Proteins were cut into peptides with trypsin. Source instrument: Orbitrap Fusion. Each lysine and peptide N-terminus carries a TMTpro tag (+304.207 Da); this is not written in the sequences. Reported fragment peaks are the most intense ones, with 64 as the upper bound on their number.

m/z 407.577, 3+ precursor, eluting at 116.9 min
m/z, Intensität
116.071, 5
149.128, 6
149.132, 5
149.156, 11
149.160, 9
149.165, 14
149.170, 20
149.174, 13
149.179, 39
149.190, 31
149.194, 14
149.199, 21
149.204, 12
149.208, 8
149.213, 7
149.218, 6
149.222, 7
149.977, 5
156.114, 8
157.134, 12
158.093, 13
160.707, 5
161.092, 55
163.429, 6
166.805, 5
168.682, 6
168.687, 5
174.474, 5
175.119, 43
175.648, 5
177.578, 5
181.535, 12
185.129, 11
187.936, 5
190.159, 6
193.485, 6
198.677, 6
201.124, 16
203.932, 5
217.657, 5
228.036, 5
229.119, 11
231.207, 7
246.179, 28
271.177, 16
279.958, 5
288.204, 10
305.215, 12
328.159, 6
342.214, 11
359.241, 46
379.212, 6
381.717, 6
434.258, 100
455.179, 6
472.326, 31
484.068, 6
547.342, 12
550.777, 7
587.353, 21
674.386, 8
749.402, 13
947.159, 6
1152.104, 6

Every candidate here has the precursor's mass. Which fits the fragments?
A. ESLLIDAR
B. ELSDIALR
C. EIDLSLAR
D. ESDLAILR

The answer is B.

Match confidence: 99%
Peak identities: y1-NH3 at 158.093; y1 at 175.119; y2-NH3 at 271.177; y2 at 288.204; whole tag at 305.215; y3-NH3 at 342.214; y3 at 359.241; b1 at 434.258; y4 at 472.326; b2 at 547.342; y5 at 587.353; y6 at 674.386; b4 at 749.402